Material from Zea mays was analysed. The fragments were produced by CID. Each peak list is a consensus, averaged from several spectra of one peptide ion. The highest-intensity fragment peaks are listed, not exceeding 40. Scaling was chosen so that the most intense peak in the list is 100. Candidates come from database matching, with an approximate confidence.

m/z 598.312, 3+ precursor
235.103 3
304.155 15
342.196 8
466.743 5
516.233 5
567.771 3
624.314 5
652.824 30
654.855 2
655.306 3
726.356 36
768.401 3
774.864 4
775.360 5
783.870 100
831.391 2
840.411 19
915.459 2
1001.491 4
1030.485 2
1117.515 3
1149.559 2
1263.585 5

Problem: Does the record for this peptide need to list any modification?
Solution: No modification to report.

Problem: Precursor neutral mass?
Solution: Taking the proton mass 1.00728 off the m/z and then multiplying by 3 gives 1791.914 Da.

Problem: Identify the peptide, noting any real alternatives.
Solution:
1. LIDFGLSDFIRPDER, 0.99

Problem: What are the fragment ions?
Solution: 304.155 = y2 | 342.196 = b3 | 466.743 = y7^2 | 516.233 = y4 | 567.771 = y9^2 | 624.314 = y10^2 | 652.824 = y11^2 | 655.306 = y5-NH3 | 726.356 = y12^2 | 774.864 = y13-H2O^2 | 775.360 = y13-NH3^2 | 783.870 = y13^2 | 840.411 = y14^2 | 915.459 = y7-NH3 | 1030.485 = y8-NH3 | 1117.515 = y9-NH3